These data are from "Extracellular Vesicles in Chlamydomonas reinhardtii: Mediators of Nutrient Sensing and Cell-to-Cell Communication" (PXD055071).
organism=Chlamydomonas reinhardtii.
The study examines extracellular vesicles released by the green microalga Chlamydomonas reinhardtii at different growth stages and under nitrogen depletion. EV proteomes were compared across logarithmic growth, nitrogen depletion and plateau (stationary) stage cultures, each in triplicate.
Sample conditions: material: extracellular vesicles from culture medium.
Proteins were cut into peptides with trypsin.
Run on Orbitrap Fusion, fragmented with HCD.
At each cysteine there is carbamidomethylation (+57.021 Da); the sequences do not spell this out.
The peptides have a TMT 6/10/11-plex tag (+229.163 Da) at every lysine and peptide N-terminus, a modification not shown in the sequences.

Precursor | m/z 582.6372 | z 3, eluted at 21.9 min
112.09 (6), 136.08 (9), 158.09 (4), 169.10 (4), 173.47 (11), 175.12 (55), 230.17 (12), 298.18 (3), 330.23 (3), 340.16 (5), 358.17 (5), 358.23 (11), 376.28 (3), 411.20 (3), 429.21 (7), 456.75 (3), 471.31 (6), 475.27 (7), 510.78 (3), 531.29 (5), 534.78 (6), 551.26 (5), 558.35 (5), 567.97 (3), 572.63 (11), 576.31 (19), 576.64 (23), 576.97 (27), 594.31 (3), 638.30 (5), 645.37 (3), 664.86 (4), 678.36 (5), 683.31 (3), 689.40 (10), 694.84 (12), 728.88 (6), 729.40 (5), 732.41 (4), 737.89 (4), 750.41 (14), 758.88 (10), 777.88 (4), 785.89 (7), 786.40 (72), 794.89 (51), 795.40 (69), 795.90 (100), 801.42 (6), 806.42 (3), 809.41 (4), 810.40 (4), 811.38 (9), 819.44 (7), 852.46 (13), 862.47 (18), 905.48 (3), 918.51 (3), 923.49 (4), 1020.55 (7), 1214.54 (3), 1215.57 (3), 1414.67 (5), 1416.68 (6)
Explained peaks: none
Leading candidate: no reliable match
Measured neutral mass: 1744.890 Da